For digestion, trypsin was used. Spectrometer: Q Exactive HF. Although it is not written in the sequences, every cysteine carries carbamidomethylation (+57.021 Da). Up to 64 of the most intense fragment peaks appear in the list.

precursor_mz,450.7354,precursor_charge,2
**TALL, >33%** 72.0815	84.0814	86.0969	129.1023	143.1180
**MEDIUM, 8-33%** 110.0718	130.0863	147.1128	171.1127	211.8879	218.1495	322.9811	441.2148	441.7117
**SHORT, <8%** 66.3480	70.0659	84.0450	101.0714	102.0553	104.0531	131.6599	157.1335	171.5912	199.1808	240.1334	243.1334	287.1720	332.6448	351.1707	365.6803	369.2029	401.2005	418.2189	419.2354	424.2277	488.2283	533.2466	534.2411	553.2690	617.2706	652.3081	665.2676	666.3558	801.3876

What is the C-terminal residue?
The residue is lysine (K).

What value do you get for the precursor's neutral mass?
The calculation (m/z − 1.00728) × 2 returns 899.456 Da.

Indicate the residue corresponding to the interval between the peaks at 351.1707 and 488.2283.
Measured gap 137.0576 versus residue mass 137.0589: a match to histidine (H).

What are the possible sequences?
VAIEHGM[Oxidation]K, firm

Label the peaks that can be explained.
147.1128 y1
351.1707 y3
488.2283 y4
617.2706 y5
365.6803 y6++
801.3876 y7
401.2005 y7++
171.1127 b2
129.1023 y1-H2O
130.0863 y1-NH3
287.1720 y3-CH4SO
424.2277 y4-CH4SO
553.2690 y5-CH4SO
666.3558 y6-CH4SO
369.2029 y7-CH4SO++
143.1180 a2
243.1334 int(IE)
72.0815 imm. V
84.0450 imm. E-H2O
84.0814 imm. K-NH3
86.0969 imm. L/I
102.0553 imm. E
104.0531 imm. M
110.0718 imm. H

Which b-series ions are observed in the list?
b2.

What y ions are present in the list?
y1, y3, y4, y5, y6 and y7.

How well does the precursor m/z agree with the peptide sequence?
m/z calculated: 450.7340. Resulting error: +3.1 ppm.

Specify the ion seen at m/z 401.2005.
Ion: y7++. m/z: 401.2005. Corresponds to the last 7 residues (AIEHGMK), charge 2+.